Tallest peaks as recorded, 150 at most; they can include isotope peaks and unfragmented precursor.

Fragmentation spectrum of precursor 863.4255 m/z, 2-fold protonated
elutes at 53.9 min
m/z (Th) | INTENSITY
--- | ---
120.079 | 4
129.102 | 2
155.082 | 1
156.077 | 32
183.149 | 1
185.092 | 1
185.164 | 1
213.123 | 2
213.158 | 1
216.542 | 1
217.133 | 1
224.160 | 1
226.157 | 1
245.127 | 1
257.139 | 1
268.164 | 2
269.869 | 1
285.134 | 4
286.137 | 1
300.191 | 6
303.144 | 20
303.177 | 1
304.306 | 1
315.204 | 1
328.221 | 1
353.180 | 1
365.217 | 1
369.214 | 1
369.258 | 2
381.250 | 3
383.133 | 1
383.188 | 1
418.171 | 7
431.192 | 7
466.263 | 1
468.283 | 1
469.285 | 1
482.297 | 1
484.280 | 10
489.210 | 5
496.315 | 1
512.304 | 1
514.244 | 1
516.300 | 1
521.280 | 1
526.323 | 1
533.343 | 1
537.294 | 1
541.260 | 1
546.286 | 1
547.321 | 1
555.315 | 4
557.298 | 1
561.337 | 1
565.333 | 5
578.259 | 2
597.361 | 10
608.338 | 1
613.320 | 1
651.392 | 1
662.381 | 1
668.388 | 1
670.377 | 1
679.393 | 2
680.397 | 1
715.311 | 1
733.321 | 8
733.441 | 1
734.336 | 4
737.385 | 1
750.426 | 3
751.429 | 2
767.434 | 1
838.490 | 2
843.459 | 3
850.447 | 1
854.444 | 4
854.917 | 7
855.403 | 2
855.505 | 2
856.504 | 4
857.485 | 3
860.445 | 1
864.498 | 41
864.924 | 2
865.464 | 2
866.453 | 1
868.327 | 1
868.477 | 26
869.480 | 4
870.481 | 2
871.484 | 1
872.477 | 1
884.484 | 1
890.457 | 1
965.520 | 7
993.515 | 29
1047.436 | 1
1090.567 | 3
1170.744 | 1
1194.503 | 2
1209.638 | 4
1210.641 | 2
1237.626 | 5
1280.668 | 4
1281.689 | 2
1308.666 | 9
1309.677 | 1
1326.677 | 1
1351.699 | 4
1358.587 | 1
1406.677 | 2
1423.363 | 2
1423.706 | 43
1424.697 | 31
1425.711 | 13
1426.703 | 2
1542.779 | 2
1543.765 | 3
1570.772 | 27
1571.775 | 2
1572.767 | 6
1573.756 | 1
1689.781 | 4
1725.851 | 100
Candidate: LVRYFANEPFADFH (99%)
Theoretical neutral mass: 1724.8311 Da | Share of listed intensity explained: 49% | Bonds covered: 11 of 13 | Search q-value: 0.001 | Source protein: Sortilin-related receptor (SORL1, Q92673) | Protein positions: 402-415 | Observed mass: 1724.836 Da | Order taken from the database: L1-V2, N7-E8
Peaks accounted for:
- b12, 1423.706
- y1, 156.077
- b12 isotope, 1424.697
- b8, 993.515
- b13, 1570.772
- y2, 303.144
- b12 2nd isotope, 1425.711
- b11, 1308.666
- y6, 733.321
- p-NH3²⁺, 854.917
- a8, 965.520
- int. PFAD, 431.192
- y3, 418.171
- b10, 1237.626
- y4, 489.210
- a10, 1209.638
- imm F, 120.079
- y2-H2O, 285.134
- a11, 1280.668
- b6, 750.426
- b9, 1090.567
- b12 3rd isotope, 1426.703
- b12-NH3, 1406.677
- b13 isotope, 1571.775
- b6 isotope, 751.429
- b5, 679.393
- b3, 369.258
- int. PFADF, 578.259
- a13, 1542.779
- y10, 1194.503
- a10 isotope, 1210.641
- y9, 1047.436
- a5, 651.392
- y6-H2O, 715.311
- int. PF, 245.127
- a2, 185.164
- int. PF-CO, 217.133
- b2, 213.158
- y2-H2O isotope, 286.137
- b5 isotope, 680.397
- b11 isotope, 1309.677

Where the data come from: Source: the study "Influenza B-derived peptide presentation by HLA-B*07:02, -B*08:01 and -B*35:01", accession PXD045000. The specimen is from Homo sapiens. Proteolytic digestion was not part of the sample preparation. Instrument of acquisition: Q Exactive.